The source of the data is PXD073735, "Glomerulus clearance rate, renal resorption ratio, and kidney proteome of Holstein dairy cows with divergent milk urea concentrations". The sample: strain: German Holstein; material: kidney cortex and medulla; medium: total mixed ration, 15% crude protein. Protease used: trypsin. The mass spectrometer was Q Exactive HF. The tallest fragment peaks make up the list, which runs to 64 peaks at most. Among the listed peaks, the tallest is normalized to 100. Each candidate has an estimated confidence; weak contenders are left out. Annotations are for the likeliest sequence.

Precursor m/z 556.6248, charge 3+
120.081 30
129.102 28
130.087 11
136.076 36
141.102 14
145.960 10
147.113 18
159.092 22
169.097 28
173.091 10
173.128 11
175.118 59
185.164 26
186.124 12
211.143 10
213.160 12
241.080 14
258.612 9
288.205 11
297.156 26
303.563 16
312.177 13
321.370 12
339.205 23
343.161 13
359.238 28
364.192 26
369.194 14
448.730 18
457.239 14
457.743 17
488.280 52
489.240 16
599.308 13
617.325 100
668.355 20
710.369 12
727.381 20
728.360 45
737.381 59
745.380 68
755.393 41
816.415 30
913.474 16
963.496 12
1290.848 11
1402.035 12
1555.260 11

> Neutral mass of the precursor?
1666.853 Da, which is the difference m/z − 1.00728 multiplied by 3.

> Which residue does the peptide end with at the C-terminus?
Arginine, i.e. R.

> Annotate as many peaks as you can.
175.118	y1 +R
288.205	y2 +L
359.238	y3 +A
488.280	y4 +E
617.325	y5 +E
745.380	y6 +Q
816.415	y7 +A
913.474	y8 +P
457.239	y8^2
668.355	b6
755.393	b7 +S
599.308	y5-H2O
727.381	y6-H2O
728.360	y6-NH3
364.192	y6-H2O^2
448.730	y8-NH3^2
737.381	b7-H2O
141.102	internal-PA-CO
169.097	internal-PA
211.143	internal-PL
297.156	internal-PAQ
339.205	internal-PLQ

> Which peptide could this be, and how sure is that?
SPLQELSPAQEEALR
Conf.: 99%
Next best: -

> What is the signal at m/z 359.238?
The signal at m/z 359.238 corresponds to y3, namely the last 3 residues (ALR), charge 1+.